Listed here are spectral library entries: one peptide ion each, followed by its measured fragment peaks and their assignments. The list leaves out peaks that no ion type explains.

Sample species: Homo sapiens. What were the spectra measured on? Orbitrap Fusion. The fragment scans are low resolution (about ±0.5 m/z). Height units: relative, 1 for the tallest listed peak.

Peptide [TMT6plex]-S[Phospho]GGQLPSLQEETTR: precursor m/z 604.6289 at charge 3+
377.0[0.198] (y3)
473.2[0.100] (y8-H2O²⁺)
506.2[0.190] (y4)
530.8[0.275] (y9²⁺)
541.2[0.296] (b4-H3PO4)
571.9[0.281] (p-H3PO4³⁺)
635.2[0.433] (y5)
639.2[1.000] (b4)
654.2[0.266] (b5-H3PO4 or b10²⁺)
724.2[0.231] (a5)
752.3[0.748] (b5)
763.3[0.619] (y6)
876.3[0.289] (y7)
918.3[0.111] (b7-H2O)
963.3[0.355] (y8)
1042.4[0.116] (y9-H2O)
1060.4[0.901] (y9)
1061.4[0.140] (y9 M+1)
Confidence: very high